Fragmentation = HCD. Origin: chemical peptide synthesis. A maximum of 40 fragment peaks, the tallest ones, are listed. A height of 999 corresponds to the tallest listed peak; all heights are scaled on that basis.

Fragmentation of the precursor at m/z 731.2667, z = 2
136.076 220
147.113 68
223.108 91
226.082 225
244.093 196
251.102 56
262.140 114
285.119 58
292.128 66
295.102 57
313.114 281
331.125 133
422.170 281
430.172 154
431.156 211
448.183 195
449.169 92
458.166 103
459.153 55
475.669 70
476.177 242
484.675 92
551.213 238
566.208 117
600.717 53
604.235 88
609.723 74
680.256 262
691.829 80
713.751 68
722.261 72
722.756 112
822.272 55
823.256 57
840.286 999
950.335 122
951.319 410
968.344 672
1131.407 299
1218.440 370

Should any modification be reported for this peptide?
Yes. The peptide carries the following: carbamidomethylation on C6 and carbamidomethylation on C9.

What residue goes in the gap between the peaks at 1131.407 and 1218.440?
gap=87.033; residue=serine (S); residue mass=87.032

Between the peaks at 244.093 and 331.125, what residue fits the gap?
Measured gap 87.032 versus residue mass 87.032: a match to serine (S).

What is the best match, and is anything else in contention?
ENSYQC[Carbamidomethyl]EEC[Carbamidomethyl]DK
Confidence: 99%

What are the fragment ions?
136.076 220 imm Y
147.113 68 y1
223.108 91 int SY-CO
226.082 225 b2-H2O
244.093 196 b2
251.102 56 int SY
262.140 114 y2
285.119 58 ?
292.128 66 int YQ
295.102 57 ?
313.114 281 b3-H2O
331.125 133 b3
422.170 281 y3
430.172 154 ?
431.156 211 ?
448.183 195 ?
449.169 92 ?
458.166 103 ?
459.153 55 ?
475.669 70 y7-H2O^2
476.177 242 b4-H2O
484.675 92 y7^2
551.213 238 y4
566.208 117 y8^2
600.717 53 y9-H2O^2
604.235 88 b5-H2O
609.723 74 y9^2
680.256 262 y5
691.829 80 ?
713.751 68 ?
722.261 72 precursor-H2O^2
722.756 112 precursor-NH3^2
822.272 55 y6-H2O
823.256 57 y6-NH3
840.286 999 y6
950.335 122 y7-H2O
951.319 410 y7-NH3
968.344 672 y7
1131.407 299 y8
1218.440 370 y9